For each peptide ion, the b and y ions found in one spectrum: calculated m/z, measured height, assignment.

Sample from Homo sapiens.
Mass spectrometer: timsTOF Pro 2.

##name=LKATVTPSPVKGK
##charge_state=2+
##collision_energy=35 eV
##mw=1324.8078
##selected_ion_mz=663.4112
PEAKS
204.134 595 = y2; 242.186 560 = b2; 313.223 131 = b3; 332.229 357 = y3; 414.271 310 = b4; 513.340 1000 = b5; 528.350 583 = y5; 614.387 262 = b6; 615.382 440 = y6; 712.435 738 = y7;
798.472 119 = b8; 813.483 298 = y8; 912.551 393 = y9; 1013.599 619 = y10; 1084.636 238 = y11; 1212.731 452 = y12

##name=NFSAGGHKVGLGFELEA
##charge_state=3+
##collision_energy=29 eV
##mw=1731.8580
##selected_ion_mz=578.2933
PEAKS
262.119 448 = b2; 332.182 702 = y3; 349.151 448 = b3; 477.209 194 = b5; 701.349 373 = b14++; 757.891 1000 = b15++; 799.385 463 = b8; 822.412 164 = b16++; 1068.558 149 = b11; 1272.648 507 = b13;
1401.691 522 = b14

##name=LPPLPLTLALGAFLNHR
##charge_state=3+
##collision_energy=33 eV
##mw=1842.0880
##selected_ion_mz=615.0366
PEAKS
211.144 500 = b2; 270.156 816 = y4++; 308.197 474 = b3; 407.720 290 = y7++; 421.281 276 = b4; 426.221 342 = y3; 539.305 355 = y4; 631.418 132 = b6; 686.373 290 = y5; 711.914 605 = y13++;
732.465 132 = b7; 757.410 710 = y6; 814.432 1000 = y7; 927.516 132 = y8; 998.553 395 = y9; 1111.637 566 = y10; 1212.685 382 = y11; 1325.769 382 = y12; 1422.822 145 = y13

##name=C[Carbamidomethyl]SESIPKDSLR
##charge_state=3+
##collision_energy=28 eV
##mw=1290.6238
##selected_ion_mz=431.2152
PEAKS
248.070 290 = b2; 288.203 194 = y2; 309.682 185 = y5++; 358.208 532 = y6++; 375.235 709 = y3; 377.113 395 = b3; 490.262 661 = y4; 522.788 89 = y9++; 618.357 750 = y5; 715.410 1000 = y6;
828.494 81 = y7; 915.526 427 = y8

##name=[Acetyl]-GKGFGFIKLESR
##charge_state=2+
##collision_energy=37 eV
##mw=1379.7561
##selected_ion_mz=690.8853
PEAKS
262.151 380 = y2; 391.194 803 = y3; 504.278 803 = y4; 632.373 662 = y5; 745.457 704 = y6; 877.493 493 = b8; 892.525 282 = y7; 949.547 1000 = y8; 1096.615 465 = y9; 1153.636 296 = y10

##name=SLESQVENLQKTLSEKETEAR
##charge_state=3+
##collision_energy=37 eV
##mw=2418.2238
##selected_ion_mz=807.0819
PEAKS
330.166 333 = b3; 367.196 133 = y6++; 475.233 133 = y8++; 582.299 440 = y10++; 605.289 613 = y5; 644.325 613 = b6; 823.939 507 = y14++; 862.427 133 = y7; 888.460 653 = y15++; 937.995 413 = y16++;
949.458 520 = y8; 1045.540 1000 = y18++; 1087.545 360 = b19++; 1110.061 400 = y19++; 1163.590 586 = y10

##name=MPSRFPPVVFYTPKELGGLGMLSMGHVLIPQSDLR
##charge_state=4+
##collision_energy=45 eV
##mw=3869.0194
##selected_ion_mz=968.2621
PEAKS
288.203 162 = y2; 456.742 574 = b8++; 472.234 353 = b4; 490.262 162 = y4; 506.276 956 = b9++; 579.810 809 = b10++; 589.338 868 = y10++; 617.849 427 = y11++; 618.321 162 = y5; 619.302 588 = b5;
683.369 779 = y12++; 715.373 1000 = y6; 716.355 706 = b6; 783.427 191 = y14++; 813.408 353 = b7; 828.457 177 = y7; 888.961 147 = b15++; 912.476 147 = b8; 941.541 191 = y8; 945.503 456 = b16++;
991.022 294 = y19++; 1011.544 662 = b9; 1040.610 368 = y9; 1047.564 529 = y20++; 1059.066 368 = b19++; 1112.085 544 = y21++; 1153.097 323 = b21++; 1158.613 750 = b10; 1177.669 323 = y10; 1209.639 691 = b22++;
1224.659 691 = y23++; 1318.676 382 = b24++; 1321.676 353 = b11; 1422.724 191 = b12

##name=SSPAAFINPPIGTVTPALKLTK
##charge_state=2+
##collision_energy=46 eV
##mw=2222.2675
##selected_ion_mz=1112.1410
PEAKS
414.198 816 = b5; 489.340 1000 = y4; 561.267 653 = b6; 674.351 898 = b7; 770.513 224 = y7; 788.394 633 = b8; 871.561 204 = y8; 885.446 204 = b9; 1095.583 408 = b11; 1128.699 898 = y11;
1435.888 449 = y14; 1549.931 918 = y15; 1663.015 204 = y16